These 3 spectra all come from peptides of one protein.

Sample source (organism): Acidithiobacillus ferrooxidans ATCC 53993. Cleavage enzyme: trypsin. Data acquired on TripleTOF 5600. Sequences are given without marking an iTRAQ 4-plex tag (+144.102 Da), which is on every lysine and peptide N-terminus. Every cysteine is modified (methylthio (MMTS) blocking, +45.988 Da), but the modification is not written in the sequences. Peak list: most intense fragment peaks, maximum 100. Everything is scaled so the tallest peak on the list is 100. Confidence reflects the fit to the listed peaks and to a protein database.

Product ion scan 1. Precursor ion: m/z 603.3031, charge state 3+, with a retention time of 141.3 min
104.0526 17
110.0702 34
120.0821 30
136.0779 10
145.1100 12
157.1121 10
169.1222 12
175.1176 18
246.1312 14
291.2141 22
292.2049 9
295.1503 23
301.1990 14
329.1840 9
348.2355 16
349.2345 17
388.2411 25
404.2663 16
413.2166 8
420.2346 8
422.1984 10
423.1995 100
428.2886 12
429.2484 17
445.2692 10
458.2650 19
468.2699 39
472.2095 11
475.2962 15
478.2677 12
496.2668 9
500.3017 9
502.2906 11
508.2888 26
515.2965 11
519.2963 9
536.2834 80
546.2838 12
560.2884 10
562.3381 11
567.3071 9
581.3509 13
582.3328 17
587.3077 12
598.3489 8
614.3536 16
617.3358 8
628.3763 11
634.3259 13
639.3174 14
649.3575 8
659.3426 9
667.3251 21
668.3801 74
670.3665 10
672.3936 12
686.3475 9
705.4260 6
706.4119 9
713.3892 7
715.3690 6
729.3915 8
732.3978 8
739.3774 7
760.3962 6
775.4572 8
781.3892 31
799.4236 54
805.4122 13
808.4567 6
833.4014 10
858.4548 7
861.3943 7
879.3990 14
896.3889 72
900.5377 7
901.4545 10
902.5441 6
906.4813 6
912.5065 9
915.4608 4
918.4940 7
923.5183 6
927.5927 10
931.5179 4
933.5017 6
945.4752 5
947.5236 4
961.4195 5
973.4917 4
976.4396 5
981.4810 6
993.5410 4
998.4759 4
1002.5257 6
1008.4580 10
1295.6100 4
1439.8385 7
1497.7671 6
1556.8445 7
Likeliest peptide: YDLMNDLMSLGVHR - firm, 99%
Ion assignments:
- immonium M, 104.0526
- immonium H, 110.0702
- immonium Y, 136.0779
- cleaved tag, 145.1100
- y1, 175.1176
- y2-NH3, 295.1503
- b2, 423.1995
- y4, 468.2699
- a3, 508.2888
- b3, 536.2834
- y5, 581.3509
- b4, 667.3251
- y6, 668.3801
- y7, 799.4236
- b6, 896.3889
- y8, 912.5065

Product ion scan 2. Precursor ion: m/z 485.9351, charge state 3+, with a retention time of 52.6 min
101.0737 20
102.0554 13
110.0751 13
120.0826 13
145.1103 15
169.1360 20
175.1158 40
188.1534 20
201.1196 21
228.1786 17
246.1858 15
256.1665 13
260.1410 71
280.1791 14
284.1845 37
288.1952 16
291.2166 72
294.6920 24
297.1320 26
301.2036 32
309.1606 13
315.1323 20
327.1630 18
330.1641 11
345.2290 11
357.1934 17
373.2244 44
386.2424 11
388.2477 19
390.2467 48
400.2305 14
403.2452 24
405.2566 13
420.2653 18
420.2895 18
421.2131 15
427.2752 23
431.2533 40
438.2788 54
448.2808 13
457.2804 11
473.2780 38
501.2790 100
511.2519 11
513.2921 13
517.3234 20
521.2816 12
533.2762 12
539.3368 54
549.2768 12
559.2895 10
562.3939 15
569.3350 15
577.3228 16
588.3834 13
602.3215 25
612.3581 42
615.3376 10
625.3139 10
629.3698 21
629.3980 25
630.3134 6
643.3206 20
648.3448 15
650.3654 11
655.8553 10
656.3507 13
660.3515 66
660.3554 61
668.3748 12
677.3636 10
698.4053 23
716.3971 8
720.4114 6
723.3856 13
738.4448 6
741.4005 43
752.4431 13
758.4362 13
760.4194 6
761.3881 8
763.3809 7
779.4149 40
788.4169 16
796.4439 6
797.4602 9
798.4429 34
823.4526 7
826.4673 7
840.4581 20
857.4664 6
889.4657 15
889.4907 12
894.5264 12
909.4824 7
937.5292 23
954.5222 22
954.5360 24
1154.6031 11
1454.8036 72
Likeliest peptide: RFPDQETFK - firm, 99%
Ion assignments:
- immonium E, 102.0554
- immonium F, 120.0826
- cleaved tag, 145.1103
- y1, 291.2166
- a2, 420.2895
- b2-NH3, 431.2533
- y2, 438.2788
- b2, 448.2808
- y3, 539.3368
- b4-NH3, 643.3206
- y4-H2O, 650.3654
- b4, 660.3554
- y4, 668.3748
- a5, 760.4194
- y5-NH3, 779.4149
- b5, 788.4169
- y5, 796.4439

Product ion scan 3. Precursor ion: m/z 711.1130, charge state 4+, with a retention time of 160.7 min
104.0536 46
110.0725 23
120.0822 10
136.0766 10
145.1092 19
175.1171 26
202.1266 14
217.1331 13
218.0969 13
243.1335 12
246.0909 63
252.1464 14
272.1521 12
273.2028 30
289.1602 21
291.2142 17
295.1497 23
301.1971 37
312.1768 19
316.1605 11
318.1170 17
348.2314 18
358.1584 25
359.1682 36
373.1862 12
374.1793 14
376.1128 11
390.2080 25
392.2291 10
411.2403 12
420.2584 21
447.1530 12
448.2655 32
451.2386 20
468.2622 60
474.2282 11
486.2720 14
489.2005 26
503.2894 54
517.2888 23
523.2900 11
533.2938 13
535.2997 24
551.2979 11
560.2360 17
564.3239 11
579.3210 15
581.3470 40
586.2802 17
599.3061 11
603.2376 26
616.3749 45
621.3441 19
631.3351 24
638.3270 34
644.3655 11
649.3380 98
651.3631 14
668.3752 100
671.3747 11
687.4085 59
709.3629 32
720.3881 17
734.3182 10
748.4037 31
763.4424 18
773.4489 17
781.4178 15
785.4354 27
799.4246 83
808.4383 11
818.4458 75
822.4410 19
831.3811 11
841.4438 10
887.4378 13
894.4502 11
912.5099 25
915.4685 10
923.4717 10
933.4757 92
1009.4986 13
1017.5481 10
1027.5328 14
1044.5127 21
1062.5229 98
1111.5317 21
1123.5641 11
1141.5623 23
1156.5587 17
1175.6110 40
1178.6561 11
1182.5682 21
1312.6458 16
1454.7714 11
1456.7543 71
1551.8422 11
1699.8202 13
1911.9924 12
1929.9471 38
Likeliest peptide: GVFSNVASKYDLMNDLMSLGVHR - firm, 99%
Ion assignments:
- immonium M, 104.0536
- immonium H, 110.0725
- immonium F, 120.0822
- immonium Y, 136.0766
- cleaved tag, 145.1092
- y1, 175.1171
- b1, 202.1266
- MN internal, 246.0909
- a2, 273.2028
- y2-NH3, 295.1497
- b2, 301.1971
- y2, 312.1768
- y3, 411.2403
- b3, 448.2655
- y4-NH3, 451.2386
- y4, 468.2622
- b4-H2O, 517.2888
- b4, 535.2997
- y5-NH3, 564.3239
- y5, 581.3470
- y20^4+, 599.3061
- a5, 621.3441
- b5-H2O, 631.3351
- b5, 649.3380
- y6-NH3, 651.3631
- y6, 668.3752
- b10^2+, 671.3747
- b11-NH3^2+, 720.3881
- b6, 748.4037
- y7-H2O, 781.4178
- b12^2+, 785.4354
- y7, 799.4246
- y8, 912.5099
- y9-H2O, 1009.4986
- y9, 1027.5328
- y10-H2O, 1123.5641
- y10, 1141.5623
- b9, 1178.6561
- b11, 1456.7543
- b12-H2O, 1551.8422
- b15, 1929.9471

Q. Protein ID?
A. Ubiquinone/menaquinone biosynthesis C-methyltransferase UbiE (ubiE, A0A2W1KLH6).

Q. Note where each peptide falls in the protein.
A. GVFSNVASKYDLMNDLMSLGVHR (36-58), YDLMNDLMSLGVHR (45-58), RFPDQETFK (223-231).

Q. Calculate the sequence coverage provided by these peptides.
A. Coverage = 32/261 residues = 12%.